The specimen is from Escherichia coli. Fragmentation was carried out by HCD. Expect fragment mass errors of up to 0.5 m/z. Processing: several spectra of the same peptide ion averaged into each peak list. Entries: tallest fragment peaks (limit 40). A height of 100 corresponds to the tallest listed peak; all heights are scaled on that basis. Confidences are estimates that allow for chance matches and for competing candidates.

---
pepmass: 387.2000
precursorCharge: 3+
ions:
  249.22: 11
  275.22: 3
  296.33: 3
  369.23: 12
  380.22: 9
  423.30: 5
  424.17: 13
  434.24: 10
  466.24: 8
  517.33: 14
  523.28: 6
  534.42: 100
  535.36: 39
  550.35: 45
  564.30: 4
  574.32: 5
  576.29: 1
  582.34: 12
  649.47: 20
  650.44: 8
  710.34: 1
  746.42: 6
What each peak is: {"550.35": "y4", "649.47": "y5", "434.24": "y3-NH3", "746.42": "y6-NH3", "380.22": "b4-NH3", "369.23": "a4", "650.44": "y5 13C"}
Proposed sequence: SN[+0.9840]GHNVVIYR 50%; else SNGHN[+0.9840]VVIYR 10%
The site of the modification is ambiguous.